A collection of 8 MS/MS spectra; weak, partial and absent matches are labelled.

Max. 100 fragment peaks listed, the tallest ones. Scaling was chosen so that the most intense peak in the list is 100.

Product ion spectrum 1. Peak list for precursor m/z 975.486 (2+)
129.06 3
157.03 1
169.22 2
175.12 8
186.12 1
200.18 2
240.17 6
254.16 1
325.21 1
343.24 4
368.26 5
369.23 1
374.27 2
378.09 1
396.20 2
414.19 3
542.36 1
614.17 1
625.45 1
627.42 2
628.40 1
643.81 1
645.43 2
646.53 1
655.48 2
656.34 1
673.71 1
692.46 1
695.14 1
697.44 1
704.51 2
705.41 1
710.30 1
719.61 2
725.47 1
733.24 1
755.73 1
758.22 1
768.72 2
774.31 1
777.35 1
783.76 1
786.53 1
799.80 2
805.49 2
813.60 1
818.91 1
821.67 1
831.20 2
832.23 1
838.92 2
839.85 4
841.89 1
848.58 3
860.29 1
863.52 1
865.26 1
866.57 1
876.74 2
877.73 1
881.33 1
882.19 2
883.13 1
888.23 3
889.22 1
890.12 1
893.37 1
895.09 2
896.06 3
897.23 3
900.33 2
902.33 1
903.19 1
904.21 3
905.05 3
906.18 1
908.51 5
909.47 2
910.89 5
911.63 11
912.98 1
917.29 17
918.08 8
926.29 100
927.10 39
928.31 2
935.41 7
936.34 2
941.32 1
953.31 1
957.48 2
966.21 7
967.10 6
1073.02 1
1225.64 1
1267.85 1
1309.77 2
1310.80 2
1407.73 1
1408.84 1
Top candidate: SSPAAKPGS(+79.97)TPSRPSSAKR selected as M+1 (confidence 90%)
Annotated peaks:
  175.12 b2 or y1
  343.24 b4
  374.27 y3
  396.20 b5-H2O
  414.19 b5
  926.29 parent-H3PO4 2+
  966.21 parent-H2O 2+
  1309.77 y13-H3PO4
  1310.80 y13-H3PO4 13C

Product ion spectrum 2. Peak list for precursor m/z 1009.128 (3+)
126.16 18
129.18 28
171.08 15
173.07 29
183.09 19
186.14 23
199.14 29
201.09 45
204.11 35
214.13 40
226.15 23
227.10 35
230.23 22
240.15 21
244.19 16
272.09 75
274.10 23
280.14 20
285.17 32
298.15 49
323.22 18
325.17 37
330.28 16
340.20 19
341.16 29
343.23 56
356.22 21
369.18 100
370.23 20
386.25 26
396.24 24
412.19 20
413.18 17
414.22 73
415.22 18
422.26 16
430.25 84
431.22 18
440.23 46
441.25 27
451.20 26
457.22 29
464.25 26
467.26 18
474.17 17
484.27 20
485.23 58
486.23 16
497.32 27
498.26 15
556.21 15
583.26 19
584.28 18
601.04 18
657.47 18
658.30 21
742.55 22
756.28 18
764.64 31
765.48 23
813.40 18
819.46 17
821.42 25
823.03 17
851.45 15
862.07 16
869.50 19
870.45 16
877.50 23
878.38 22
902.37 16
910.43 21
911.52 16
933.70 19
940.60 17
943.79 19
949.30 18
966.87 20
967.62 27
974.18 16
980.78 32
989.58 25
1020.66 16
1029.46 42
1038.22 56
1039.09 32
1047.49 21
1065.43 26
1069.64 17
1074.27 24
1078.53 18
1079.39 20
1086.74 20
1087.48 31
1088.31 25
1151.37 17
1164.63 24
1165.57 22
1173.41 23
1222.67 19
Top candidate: AEAAAAPTVAPGPAQPGHVS(+79.97)PTPATTS(+79.97)PGEK (confidence 55%) / AEAAAAPTVAPGPAQPGHVS(+79.97)PTPATT(+79.97)SPGEK (confidence 20%) / AEAAAAPTVAPGPAQPGHVS(+79.97)PTPAT(+79.97)TSPGEK (confidence 15%)
Annotated peaks (first sequence):
  173.07 a2
  183.09 b2-H2O
  201.09 b2
  244.19 a3
  272.09 b3
  325.17 b4-H2O
  343.23 b4
  386.25 a5
  396.24 b5-H2O
  412.19 y4-H2O
  414.22 b5
  415.22 b5 13C
  430.25 y4
  431.22 y4 13C
  457.22 a6
  467.26 b6-H2O
  484.27 y9 2+
  485.23 b6
  486.23 b6 13C
  764.64 y15-H3PO4 2+
  862.07 y16 2+
  869.50 y9-H3PO4
  989.58 y20-H3PO4 2+ or b12-H2O
  1038.22 y21-H3PO4 2+ or y20 2+
  1069.64 b23-H2O 2+
  1164.63 b25 2+
  1165.57 y11
  1222.67 y24 2+

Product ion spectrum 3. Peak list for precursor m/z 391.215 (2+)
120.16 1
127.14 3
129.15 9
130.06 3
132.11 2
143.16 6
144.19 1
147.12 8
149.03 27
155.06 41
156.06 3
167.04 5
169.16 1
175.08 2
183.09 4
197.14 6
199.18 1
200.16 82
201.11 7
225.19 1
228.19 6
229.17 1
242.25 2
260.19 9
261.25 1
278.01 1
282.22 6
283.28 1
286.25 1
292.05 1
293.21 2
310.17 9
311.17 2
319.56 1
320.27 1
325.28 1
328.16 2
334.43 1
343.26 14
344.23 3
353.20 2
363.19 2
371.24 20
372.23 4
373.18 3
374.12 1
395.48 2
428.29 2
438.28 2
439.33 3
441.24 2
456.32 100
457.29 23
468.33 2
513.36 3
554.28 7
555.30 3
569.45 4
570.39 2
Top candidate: IIVGAT(+79.97)K (confidence 80%)
Annotated peaks:
  129.15 y1-H2O
  147.12 y1
  310.17 y2-H2O
  328.16 y2
  438.28 y4-H2O
  456.32 y4

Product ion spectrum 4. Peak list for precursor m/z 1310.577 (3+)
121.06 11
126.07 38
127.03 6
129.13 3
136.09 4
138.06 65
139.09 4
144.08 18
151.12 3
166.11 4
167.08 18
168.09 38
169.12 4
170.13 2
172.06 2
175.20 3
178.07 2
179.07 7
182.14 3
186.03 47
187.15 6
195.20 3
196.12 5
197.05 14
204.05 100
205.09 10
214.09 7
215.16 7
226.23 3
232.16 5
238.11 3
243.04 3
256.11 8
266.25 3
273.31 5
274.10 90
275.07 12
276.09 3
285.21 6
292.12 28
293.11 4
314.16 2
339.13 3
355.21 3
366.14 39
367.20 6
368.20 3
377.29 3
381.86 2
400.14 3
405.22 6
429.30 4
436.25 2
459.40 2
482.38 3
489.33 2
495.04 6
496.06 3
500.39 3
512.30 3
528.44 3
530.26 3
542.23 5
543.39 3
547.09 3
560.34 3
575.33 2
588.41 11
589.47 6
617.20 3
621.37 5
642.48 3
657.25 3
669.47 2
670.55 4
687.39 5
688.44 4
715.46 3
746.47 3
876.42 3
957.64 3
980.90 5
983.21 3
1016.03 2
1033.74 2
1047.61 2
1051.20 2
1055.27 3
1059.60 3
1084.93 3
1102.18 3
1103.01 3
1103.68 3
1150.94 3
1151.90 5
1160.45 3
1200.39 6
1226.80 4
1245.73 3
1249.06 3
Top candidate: unassigned

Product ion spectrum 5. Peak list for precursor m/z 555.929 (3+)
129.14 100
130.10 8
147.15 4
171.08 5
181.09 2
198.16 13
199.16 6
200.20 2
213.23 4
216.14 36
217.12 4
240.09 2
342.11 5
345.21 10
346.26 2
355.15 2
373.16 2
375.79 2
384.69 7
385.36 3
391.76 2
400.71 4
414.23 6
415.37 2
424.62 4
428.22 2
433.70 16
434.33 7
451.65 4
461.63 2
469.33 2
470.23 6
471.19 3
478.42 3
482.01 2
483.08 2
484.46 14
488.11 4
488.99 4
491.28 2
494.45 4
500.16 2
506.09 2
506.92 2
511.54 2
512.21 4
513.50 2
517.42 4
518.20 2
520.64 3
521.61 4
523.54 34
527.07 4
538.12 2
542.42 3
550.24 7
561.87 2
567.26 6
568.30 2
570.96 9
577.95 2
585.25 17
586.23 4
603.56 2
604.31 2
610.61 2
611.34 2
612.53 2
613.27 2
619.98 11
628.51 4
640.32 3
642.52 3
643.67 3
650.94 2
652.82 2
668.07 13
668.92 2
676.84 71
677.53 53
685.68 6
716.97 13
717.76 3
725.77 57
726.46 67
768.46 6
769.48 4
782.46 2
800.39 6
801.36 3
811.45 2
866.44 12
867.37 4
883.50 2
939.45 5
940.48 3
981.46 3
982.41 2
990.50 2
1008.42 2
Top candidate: SKPDEKDPEKS(+79.97)PTK (confidence 95%)
Annotated peaks:
  129.14 y1-H2O
  147.15 y1
  198.16 b2-H2O
  216.14 b2
  345.21 y3
  414.23 y4-H3PO4
  415.37 y4-H3PO4 13C
  428.22 b4
  433.70 y7 2+
  484.46 y12 3+
  512.21 y4
  523.54 parent-H3PO4 3+
  542.42 y5-H3PO4
  570.96 y10-H3PO4 2+
  619.98 y10 2+
  640.32 y5
  677.53 y11 2+
  716.97 y12-H2O 2+
  725.77 y12 2+
  768.46 y7-H3PO4
  800.39 b7
  801.36 b7 13C
  866.44 y7
  867.37 y7 13C
  883.50 y8-H3PO4
  981.46 y8
  982.41 y8 13C

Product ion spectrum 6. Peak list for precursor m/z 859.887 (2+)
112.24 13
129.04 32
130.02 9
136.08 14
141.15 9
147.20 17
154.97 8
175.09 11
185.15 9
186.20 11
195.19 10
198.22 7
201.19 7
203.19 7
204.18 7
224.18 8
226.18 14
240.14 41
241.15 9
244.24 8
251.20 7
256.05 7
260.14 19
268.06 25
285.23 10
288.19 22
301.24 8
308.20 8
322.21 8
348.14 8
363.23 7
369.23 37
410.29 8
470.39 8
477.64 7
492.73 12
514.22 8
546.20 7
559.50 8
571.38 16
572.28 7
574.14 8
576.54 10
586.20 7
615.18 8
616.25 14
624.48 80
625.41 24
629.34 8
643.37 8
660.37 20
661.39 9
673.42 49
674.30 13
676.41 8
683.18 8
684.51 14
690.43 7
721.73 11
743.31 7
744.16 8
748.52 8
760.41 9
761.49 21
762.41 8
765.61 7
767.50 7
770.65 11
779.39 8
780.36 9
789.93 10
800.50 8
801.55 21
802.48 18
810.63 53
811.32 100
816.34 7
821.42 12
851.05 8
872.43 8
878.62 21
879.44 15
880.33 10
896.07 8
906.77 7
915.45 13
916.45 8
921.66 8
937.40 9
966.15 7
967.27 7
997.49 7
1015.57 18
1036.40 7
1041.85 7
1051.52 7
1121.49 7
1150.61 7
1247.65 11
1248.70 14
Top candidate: ASYS(+79.97)SQHGHLGPELR (confidence 55%) / ASYSS(+79.97)QHGHLGPELR (confidence 25%) / AS(+79.97)YSSQHGHLGPELR (confidence 15%)
Annotated peaks (first sequence):
  136.08 imm(Y)
  141.15 b2-H2O
  175.09 y1
  288.19 y2
  322.21 b3
  514.22 y4
  571.38 y5
  572.28 y5 13C
  676.41 a6
  684.51 y6
  743.31 b7-H3PO4
  800.50 b8-H3PO4
  811.32 parent-H3PO4 2+
  821.42 y7
  851.05 parent-H2O 2+
  878.62 y8
  879.44 y8 13C
  937.40 b9-H3PO4
  997.49 y9-H2O
  1015.57 y9

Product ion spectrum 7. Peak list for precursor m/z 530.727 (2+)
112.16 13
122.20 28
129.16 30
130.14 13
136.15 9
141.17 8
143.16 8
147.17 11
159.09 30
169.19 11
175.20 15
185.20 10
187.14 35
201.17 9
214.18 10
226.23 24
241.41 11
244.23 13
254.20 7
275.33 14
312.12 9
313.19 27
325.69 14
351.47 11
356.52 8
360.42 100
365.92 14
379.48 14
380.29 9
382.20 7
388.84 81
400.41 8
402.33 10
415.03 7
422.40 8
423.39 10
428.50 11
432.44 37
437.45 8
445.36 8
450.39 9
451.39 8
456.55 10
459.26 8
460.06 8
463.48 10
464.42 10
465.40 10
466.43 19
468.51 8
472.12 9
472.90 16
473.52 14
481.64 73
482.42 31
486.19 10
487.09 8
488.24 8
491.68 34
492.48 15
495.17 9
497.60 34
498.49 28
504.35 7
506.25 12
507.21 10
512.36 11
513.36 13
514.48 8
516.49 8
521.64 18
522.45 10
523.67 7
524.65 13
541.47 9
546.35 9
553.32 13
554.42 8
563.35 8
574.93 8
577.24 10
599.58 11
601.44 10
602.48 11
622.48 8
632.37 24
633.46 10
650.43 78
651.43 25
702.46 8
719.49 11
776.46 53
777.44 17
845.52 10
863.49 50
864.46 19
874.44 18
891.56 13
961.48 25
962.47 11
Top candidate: VSGS(+79.97)PSSGFR (confidence 99%)
Annotated peaks:
  169.19 b2-H2O
  175.20 y1
  187.14 b2
  226.23 b3-H2O
  244.23 b3
  313.19 b4-H3PO4
  360.42 y7-H3PO4 2+
  388.84 y8-H3PO4 2+
  432.44 y9-H3PO4 2+
  466.43 y4
  481.64 parent-H3PO4 2+
  553.32 y5
  577.24 b6-H2O
  632.37 y6-H2O
  633.46 y6-H2O 13C
  650.43 y6
  651.43 y6 13C
  719.49 y7-H3PO4
  776.46 y8-H3PO4
  777.44 y8-H3PO4 13C
  863.49 y9-H3PO4
  864.46 y9-H3PO4 13C
  874.44 y8
  961.48 y9
  962.47 y9 13C

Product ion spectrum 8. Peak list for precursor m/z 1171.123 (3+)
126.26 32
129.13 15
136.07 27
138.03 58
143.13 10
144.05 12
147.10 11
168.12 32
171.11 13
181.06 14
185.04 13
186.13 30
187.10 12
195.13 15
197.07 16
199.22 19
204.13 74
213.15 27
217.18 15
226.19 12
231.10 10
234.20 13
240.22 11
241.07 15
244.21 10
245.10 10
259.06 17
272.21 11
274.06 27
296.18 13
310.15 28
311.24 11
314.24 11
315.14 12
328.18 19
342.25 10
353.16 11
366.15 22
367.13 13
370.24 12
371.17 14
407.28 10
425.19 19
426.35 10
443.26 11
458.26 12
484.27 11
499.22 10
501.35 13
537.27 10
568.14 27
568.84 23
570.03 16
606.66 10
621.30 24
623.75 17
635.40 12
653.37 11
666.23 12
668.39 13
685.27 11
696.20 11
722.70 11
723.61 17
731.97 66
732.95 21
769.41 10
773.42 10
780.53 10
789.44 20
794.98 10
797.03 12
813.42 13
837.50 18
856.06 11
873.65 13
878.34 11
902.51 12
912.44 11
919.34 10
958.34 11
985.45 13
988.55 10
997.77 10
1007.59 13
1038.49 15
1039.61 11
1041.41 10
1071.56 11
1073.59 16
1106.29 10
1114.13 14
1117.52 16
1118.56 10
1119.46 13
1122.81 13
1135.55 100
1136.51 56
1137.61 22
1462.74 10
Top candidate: AAGDS(+79.97)GEDSDDSDYENLIDPTEPSNSEYSHSK (confidence 40%) / AAGDSGEDSDDS(+79.97)DYENLIDPTEPSNSEYSHSK (confidence 30%) / AAGDSGEDS(+79.97)DDSDYENLIDPTEPSNSEYSHSK (confidence 25%)
Annotated peaks (first sequence):
  129.13 y1-H2O
  136.07 imm(Y)
  143.13 b2
  147.10 y1
  217.18 y2-NH3
  234.20 y2
  315.14 b4
  371.17 y3
  458.26 y4
  621.30 y5
  668.39 b7
  685.27 b8-H3PO4
  731.97 y13 2+
  837.50 y7
  902.51 y16 2+ or b17-H2O 2+
  985.45 b10
  1038.49 y9
  1039.61 y9 13C
  1117.52 y10-H2O
  1118.56 y10-H2O 13C
  1135.55 y10
  1136.51 y10 13C
  1462.74 y13

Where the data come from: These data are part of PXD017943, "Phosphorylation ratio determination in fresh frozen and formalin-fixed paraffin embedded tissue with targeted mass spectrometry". The sample originates from Homo sapiens. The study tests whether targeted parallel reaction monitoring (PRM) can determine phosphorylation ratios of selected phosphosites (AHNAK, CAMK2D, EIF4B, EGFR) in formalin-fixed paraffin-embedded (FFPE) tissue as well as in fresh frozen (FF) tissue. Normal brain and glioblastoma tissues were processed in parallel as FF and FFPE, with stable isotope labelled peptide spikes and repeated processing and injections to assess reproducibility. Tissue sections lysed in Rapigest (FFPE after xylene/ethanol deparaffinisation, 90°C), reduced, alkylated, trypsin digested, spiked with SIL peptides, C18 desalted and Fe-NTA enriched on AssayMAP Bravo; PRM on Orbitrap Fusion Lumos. Spectra from Orbitrap Fusion Lumos. Fragments were measured at unit resolution, so match them within 0.5 m/z.